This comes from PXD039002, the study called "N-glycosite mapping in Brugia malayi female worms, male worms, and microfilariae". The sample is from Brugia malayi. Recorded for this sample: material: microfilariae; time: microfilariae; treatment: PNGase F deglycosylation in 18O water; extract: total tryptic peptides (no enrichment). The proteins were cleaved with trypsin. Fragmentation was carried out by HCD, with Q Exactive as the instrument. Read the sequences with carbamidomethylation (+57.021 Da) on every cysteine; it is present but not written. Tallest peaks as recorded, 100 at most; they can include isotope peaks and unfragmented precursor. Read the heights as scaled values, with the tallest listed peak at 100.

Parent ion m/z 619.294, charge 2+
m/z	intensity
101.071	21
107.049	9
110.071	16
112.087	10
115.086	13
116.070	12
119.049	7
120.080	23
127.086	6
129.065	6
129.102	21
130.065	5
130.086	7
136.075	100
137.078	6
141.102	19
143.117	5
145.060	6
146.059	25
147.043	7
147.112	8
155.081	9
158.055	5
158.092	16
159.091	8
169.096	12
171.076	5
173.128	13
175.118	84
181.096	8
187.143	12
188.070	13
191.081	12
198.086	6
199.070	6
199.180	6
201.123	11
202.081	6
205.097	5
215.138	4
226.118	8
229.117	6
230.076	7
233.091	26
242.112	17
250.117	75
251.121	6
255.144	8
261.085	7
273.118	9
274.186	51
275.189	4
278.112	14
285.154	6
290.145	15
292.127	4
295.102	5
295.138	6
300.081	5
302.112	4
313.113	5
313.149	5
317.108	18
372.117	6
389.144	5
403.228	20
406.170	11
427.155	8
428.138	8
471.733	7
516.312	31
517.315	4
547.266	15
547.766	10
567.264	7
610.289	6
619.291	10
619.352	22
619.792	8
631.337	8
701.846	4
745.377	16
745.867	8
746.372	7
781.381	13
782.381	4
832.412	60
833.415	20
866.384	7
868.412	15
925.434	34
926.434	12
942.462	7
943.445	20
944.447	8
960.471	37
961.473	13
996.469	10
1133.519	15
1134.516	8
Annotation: 175.118 (y1 +R), 290.145 (y2 +D), 403.228 (y3 +I), 516.312 (y4 +I), 631.337 (y5 +D), 745.377 (y6 +N), 832.412 (y7 +S), 960.471 (y8 +Q), 278.112 (b2 +NY), 406.170 (b3 +Q), 158.092 (y1-NH3), 273.118 (y2-NH3), 942.462 (y8-H2O), 943.445 (y8-NH3), 471.733 (y8-H2O++), 261.085 (b2-NH3), 389.144 (b3-NH3), 250.117 (a2), 610.289 (precursor-H2O++), 619.291 (precursor++), 201.123 (DI-CO internal), 202.081 (SN internal), 229.117 (DI internal), 230.076 (ND internal), 292.127 (YQ internal), 317.108 (SND internal), 101.071 (imm. Q), 112.087 (imm. R-NH3), 136.075 (imm. Y), 137.078 (imm. Y isotope), 251.121 (a2 isotope), 517.315 (y4 isotope), 619.792 (precursor++ isotope), 833.415 (y7 isotope), 944.447 (y8-NH3 isotope), 961.473 (y8 isotope)
Rank 1: NYQSNDIIDR [very strong, 99%]
Calculated mass: 1236.5735 Da | Share of listed intensity explained: 51% | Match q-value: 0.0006 | Neutral mass: 1236.573 Da | Order not shown by the fragments: N1-Y2